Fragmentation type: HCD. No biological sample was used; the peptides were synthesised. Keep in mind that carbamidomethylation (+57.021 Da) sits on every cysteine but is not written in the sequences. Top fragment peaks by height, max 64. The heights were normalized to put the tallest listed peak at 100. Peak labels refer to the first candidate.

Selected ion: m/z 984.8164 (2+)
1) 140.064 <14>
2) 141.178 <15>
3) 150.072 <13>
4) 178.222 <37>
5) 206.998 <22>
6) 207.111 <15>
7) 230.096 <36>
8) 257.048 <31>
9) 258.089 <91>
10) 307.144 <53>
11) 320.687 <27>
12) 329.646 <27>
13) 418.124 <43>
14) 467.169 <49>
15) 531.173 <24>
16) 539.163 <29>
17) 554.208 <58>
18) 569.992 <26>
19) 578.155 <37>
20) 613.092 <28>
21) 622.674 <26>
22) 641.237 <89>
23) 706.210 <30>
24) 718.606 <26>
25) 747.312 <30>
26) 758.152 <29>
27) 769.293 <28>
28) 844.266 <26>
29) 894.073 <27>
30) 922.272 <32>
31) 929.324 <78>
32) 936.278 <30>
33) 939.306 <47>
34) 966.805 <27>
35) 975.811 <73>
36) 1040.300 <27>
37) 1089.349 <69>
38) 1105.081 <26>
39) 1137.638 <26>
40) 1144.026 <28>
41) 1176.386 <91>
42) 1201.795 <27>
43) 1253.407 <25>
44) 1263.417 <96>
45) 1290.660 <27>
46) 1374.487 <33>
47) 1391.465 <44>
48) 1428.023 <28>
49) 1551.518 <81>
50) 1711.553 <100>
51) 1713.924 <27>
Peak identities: y2 = 307.144, y3 = 467.169, y4 = 554.208, y5 = 641.237, y6 = 769.293, y7 = 929.324, y8 = 1089.349, y9 = 1176.386, y10 = 1263.417, y11 = 1391.465, y12 = 1551.518, y13 = 1711.553, y14++ = 936.278, b2 = 258.089, b3 = 418.124, b4 = 578.155, b5 = 706.210, b8 = 1040.300, a2 = 230.096, prec-H2O++ = 975.811
Rank 1: PCCCQSSCCQSSCCK [99%]
Modified residues: only the fixed ones; Formula: C68H113N25O29S7; Theoretical neutral mass: 1967.6181 Da; Mass error: +0.1 ppm; Measured neutral mass: 1967.618 Da